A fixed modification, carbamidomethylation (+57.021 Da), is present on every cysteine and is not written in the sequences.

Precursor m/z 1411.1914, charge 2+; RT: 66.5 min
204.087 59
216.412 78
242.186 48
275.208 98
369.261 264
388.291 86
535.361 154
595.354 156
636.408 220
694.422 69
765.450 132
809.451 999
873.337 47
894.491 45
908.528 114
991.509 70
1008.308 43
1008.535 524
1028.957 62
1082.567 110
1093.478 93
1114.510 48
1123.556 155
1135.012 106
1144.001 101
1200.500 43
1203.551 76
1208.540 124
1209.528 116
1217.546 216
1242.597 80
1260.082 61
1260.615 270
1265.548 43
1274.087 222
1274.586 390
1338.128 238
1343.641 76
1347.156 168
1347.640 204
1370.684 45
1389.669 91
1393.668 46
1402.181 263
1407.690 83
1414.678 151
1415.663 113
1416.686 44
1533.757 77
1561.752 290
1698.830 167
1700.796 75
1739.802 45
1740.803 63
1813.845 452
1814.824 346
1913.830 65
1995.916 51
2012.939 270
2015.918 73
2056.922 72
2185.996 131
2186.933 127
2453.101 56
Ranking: unknown
Precursor neutral mass: 2820.368 Da

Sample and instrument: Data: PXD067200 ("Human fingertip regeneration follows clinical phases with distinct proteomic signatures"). The sample was prepared from Homo sapiens. Conditions of this sample: material: wound fluid; clinical group: fingertip amputation wound; treatment: silicone finger cap. Digestion: trypsin. Data acquired on Q Exactive HF.